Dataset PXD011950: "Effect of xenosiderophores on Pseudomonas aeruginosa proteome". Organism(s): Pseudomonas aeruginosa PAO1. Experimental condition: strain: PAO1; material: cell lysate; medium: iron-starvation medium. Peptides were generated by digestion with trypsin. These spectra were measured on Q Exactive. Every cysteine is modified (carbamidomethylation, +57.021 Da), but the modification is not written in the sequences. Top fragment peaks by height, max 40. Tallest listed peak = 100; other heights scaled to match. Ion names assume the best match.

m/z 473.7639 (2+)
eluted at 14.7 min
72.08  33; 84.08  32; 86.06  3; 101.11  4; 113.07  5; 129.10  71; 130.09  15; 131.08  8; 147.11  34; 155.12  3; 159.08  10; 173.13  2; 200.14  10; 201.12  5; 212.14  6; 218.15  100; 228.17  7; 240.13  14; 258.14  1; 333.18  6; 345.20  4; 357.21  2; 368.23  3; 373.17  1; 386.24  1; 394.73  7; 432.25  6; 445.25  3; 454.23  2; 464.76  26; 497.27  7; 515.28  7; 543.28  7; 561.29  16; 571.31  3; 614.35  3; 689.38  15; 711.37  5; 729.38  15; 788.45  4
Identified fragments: 147.11 is y1 | 218.15 is y2 | 333.18 is y3 | 432.25 is y4 | 561.29 is y5 | 689.38 is y6 | 345.20 is y6(2+) | 788.45 is y7 | 394.73 is y7(2+) | 445.25 is y8(2+) | 159.08 is b2 | 258.14 is b3 | 386.24 is b4 | 515.28 is b5 | 614.35 is b6 | 729.38 is b7 | 129.10 is y1-18 | 130.09 is y1-17 | 200.14 is y2-18 | 201.12 is y2-17 | 543.28 is y5-18 | 240.13 is b3-18 | 368.23 is b4-18 | 497.27 is b5-18 | 711.37 is b7-18 | 131.08 is a2 | 464.76 is precursor-18(2+) | 228.17 is VK internal | 357.21 is VKE internal | 72.08 is V immonium | 84.08 is K-17 immonium | 101.11 is K immonium
Sequence: GTVKEVDAK
Chance of being right: 0.99
Molecular formula: C40H71N11O15
Calculated mass: 945.5131 Da
Error: +0.1 ppm
Intensity explained: 95%
Protein: Small ribosomal subunit protein bS1 (rpsA, Q9HZ71)
Location: 456-464
Taxon: Pseudomonas aeruginosa
Neutral mass: 945.513 Da
Residues whose order the peaks leave open: none